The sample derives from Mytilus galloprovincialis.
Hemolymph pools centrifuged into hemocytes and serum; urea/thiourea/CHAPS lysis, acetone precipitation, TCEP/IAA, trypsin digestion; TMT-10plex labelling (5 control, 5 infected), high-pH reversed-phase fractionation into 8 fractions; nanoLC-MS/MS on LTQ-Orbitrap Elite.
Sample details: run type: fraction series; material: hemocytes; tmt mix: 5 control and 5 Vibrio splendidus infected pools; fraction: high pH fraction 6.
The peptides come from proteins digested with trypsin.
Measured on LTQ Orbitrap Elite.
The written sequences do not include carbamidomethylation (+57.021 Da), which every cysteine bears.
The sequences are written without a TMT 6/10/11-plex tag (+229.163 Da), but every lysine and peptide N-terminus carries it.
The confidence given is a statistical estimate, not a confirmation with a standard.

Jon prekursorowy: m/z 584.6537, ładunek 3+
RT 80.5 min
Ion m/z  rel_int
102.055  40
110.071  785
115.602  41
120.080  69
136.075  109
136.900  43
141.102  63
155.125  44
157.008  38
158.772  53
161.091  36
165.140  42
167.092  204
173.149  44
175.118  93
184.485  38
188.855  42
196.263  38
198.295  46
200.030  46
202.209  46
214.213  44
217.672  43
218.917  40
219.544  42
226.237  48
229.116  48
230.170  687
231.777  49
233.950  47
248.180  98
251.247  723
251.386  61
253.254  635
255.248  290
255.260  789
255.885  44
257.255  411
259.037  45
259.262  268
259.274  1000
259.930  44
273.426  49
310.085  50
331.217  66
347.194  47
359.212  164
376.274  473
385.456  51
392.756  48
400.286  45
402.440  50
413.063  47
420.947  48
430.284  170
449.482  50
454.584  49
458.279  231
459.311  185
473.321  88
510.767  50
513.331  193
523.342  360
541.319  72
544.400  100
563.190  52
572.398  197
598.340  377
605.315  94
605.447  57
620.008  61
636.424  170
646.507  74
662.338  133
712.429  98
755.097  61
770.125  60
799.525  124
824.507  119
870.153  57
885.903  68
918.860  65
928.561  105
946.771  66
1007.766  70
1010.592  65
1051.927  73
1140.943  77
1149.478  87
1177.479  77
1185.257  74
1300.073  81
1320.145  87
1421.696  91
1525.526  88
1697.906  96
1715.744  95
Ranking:
- EVM[Oxidation]GHESTLFK | near certain, 99%
Molecular formula: C72[13C]8H128N16[15N]2O23S | Calculated mass: 1750.9330 Da | Precursor error: +3.6 ppm | Backbone bonds with an ion: 8 of 10 | Species: Mytilus galloprovincialis | Observed mass: 1750.939 Da | Residues whose order the peaks leave open: H5-E6, S7-T8
Interpreted peaks: y1 376.274 | y2 523.342 | y3 636.424 | y5 824.507 | b1 359.212 | b2 458.279 | b3 605.315 | b4 662.338 | b3-CH4SO 541.319 | b4-CH4SO 598.340 | a1 331.217 | a2 430.284 | Imm-E 102.055 | Imm-H 110.071 | Imm-F 120.080 | whole tag 230.170